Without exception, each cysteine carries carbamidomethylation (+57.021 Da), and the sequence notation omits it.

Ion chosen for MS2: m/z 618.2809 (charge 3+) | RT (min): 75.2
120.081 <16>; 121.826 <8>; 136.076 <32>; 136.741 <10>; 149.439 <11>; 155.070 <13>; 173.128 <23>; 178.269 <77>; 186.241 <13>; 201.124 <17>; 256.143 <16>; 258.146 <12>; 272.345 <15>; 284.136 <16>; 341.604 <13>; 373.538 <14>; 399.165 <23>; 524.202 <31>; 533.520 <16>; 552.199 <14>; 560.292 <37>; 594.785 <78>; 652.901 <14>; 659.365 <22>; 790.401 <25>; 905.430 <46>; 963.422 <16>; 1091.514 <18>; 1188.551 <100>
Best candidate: ISEDGYPWDMVFHTR (confidence 99%)
Monoisotopic mass: 1851.8250 Da | Mass error: -2.2 ppm | Intensity explained: 59% | Cleavages seen: 7 of 14 | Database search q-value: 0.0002 | Protein match: Dimethylaniline monooxygenase [N-oxide-forming] 2 (Fmo2, Q8K2I3) | Position in protein: 224-238 | Species: Mus musculus | Precursor neutral mass: 1851.821 Da
Matched peaks:
120.081 <16> (F immonium); 121.826 <8> (?); 136.076 <32> (Y immonium); 136.741 <10> (?); 149.439 <11> (?); 155.070 <13> (?); 173.128 <23> (a_2); 178.269 <77> (?); 186.241 <13> (?); 201.124 <17> (b_2); 256.143 <16> (?); 258.146 <12> (?); 272.345 <15> (?); 284.136 <16> (?); 341.604 <13> (?); 373.538 <14> (?); 399.165 <23> (internal PWD); 524.202 <31> (?); 533.520 <16> (?); 552.199 <14> (?); 560.292 <37> (y_4); 594.785 <78> (y_9++); 652.901 <14> (?); 659.365 <22> (y_5); 790.401 <25> (y_6); 905.430 <46> (y_7); 963.422 <16> (?); 1091.514 <18> (y_8); 1188.551 <100> (y_9)

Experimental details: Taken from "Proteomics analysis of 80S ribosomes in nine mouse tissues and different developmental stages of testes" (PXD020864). Origin (species): Mus musculus. Recorded for this sample: material: kidney; time: adult; extract: 80S ribosome (monosome) proteins. Proteolytic enzyme: trypsin. Which instrument and fragmentation? Orbitrap Fusion Lumos and HCD.